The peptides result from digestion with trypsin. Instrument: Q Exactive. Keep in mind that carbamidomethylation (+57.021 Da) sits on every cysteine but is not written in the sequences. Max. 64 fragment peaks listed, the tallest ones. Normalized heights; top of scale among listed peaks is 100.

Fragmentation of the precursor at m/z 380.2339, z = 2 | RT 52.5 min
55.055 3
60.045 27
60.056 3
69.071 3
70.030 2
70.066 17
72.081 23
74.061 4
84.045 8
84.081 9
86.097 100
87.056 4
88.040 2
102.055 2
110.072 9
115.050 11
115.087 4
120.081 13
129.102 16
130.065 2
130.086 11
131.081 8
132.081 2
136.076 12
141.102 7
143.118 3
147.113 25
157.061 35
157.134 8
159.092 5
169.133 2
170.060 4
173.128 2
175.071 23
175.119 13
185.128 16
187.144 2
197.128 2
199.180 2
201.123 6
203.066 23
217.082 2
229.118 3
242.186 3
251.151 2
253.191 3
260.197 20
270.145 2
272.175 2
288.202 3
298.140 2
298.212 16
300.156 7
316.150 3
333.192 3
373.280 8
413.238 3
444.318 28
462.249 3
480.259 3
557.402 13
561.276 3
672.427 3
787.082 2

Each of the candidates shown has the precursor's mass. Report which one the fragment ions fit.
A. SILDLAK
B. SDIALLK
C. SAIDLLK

Chosen: B (SDIALLK). Matches (b and y ions) = 3 for A, 8 for B and 4 for C.

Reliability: secure, 99%
Assigned peaks: {"147.11": "y1", "260.20": "y2", "373.28": "y3", "444.32": "y4", "557.40": "y5", "672.43": "y6", "203.07": "b2", "316.15": "b3", "129.10": "y1-H2O", "130.09": "y1-NH3", "242.19": "y2-H2O", "298.14": "b3-H2O", "60.05": "a1", "175.07": "a2", "157.13": "int. IA-CO", "185.13": "int. IA", "201.12": "int. DI-CO", "229.12": "int. DI", "298.21": "int. IAL", "300.16": "int. DIA", "413.24": "int. DIAL", "84.08": "Imm-K-NH3", "86.10": "Imm-L/I", "88.04": "Imm-D"}